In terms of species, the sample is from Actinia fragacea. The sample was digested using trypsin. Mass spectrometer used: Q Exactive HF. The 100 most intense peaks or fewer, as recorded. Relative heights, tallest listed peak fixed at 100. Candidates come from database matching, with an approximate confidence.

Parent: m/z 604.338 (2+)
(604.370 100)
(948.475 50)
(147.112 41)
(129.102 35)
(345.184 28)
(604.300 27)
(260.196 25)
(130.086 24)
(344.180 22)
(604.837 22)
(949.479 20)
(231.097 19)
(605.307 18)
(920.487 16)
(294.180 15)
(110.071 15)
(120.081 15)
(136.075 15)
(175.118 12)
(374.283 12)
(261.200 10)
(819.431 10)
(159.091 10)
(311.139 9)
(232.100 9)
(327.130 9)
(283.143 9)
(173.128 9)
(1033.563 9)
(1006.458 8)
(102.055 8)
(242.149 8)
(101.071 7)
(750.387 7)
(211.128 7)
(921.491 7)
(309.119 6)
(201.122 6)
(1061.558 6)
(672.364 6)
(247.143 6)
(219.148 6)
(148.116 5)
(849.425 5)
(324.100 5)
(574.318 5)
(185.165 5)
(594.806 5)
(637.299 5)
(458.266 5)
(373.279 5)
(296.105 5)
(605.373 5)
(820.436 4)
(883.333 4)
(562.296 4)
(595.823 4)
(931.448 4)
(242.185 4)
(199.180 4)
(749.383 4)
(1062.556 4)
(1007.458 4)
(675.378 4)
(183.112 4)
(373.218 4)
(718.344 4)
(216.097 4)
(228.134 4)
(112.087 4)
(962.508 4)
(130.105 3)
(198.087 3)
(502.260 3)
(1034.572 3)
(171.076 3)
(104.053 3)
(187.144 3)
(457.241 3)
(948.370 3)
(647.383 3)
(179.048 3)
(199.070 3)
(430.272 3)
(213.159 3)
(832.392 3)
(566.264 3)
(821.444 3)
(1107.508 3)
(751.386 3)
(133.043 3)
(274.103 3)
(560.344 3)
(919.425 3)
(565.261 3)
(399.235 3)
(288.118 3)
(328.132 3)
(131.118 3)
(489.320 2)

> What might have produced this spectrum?
RIEYISGEIK
ID confidence: confident, 99%

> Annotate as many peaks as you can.
y1+ at 147.11 | y2+ at 260.20 | b3+ at 399.24 | b4+ at 562.30 | b5+ at 675.38 | b7+ at 819.43 | b8+ at 948.48 | b9+ at 1061.56 | y1-H2O+ at 129.10 | y1-NH3+ at 130.09 | y2-H2O+ at 242.19 | b8-NH3+ at 931.45 | a5+ at 647.38 | a9+ at 1033.56 | parent-NH3++ at 595.82 | internal SGE at 274.10 | imm E at 102.06 | imm R-NH3 at 112.09 | imm Y at 136.08 | y1-H2O+ 13C at 130.11 | y1+ 13C at 148.12 | y2+ 13C at 261.20 | b7+ 13C at 820.44 | b7+ 13C2 at 821.44 | b8+ 13C at 949.48 | a9+ 13C at 1034.57 | b9+ 13C at 1062.56

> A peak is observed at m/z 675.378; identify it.
At m/z 675.378 the ion is b5+, which denotes the first 5 residues (RIEYI), charge 1+.